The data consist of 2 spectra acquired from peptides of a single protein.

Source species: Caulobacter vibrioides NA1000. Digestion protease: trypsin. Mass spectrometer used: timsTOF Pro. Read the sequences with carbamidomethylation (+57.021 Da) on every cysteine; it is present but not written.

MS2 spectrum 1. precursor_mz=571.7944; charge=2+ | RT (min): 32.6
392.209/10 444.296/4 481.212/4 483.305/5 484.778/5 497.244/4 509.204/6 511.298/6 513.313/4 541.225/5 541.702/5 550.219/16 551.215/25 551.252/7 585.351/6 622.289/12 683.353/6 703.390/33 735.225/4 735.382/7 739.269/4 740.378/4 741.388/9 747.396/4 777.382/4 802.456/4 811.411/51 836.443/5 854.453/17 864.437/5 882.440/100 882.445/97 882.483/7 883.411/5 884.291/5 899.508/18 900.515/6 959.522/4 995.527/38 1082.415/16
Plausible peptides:
1. FLLHGDGAAIE (prob. 0.99)
Explained peaks: 882.440 (y9), 882.445 (b9), 811.411 (b8), 995.527 (b10), 854.453 (a9), 683.353 (b6), 511.298 (b4), 864.437 (b9-H2O), 483.305 (a4), 740.378 (b7)

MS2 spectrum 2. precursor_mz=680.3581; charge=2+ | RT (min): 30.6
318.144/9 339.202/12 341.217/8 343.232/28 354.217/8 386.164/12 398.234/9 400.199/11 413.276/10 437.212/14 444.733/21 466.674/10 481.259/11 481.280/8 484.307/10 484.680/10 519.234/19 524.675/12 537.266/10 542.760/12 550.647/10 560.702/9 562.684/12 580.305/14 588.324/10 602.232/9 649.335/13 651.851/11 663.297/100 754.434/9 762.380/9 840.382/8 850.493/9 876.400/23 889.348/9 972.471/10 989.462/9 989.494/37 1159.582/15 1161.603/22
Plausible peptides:
1. TVGLLNVGSEDQK (prob. 0.99)
Explained peaks: 663.297 (y6), 989.494 (y9), 876.400 (y8), 519.234 (y4), 1159.582 (y11), 580.305 (y11^2), 484.307 (b5), 972.471 (y9-NH3), 754.434 (b8), 398.234 (int. GLLN), 341.217 (int. LLN)

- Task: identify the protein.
  Phosphate acyltransferase (plsX, Q9A8I5).

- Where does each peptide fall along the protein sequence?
  FLLHGDGAAIE (37-47), TVGLLNVGSEDQK (178-190).

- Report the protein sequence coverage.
  Residues covered: 24; residues in the protein: 360; coverage: 7%.